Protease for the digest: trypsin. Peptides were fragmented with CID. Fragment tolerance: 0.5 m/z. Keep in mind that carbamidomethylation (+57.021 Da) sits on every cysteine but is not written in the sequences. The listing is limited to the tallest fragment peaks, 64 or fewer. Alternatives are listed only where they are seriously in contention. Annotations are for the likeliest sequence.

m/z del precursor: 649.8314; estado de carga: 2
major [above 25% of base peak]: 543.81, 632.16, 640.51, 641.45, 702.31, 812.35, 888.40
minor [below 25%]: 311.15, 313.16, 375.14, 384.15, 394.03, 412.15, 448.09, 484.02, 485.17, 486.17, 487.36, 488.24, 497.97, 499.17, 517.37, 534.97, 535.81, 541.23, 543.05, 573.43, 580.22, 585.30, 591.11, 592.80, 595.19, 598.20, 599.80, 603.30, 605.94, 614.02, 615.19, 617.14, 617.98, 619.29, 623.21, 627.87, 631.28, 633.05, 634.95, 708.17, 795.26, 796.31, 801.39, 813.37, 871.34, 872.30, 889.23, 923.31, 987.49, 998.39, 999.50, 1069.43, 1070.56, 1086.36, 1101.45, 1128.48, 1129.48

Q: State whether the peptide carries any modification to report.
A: Yes. To be listed: oxidation on M7.

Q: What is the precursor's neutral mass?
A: Evaluating 2 × (m/z − 1.00728) gives 1297.648 Da.

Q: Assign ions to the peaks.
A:
448.09	y3+
486.17	b4-H2O+
543.81	y8++
591.11	b5+
595.19	y4+
640.51	p-H2O++
708.17	y5+
795.26	y6+
796.31	y6+ 13C
923.31	y7+
1069.43	y8-NH3+
1070.56	y8-NH3+ 13C
1086.36	y8+

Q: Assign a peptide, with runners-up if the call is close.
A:
* LVYQSLM[+15.9949]WSR 99%

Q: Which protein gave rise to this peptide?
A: Ribosomal RNA large subunit methyltransferase K/L (rlmL, Q8XDB2), residues 43 to 52.

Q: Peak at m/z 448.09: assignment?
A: The peak at m/z 448.09 is y3+: the last 3 residues (WSR), charge 1+.

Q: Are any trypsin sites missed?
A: No, none.

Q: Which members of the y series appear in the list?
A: y3, y4, y5, y6, y7 and y8.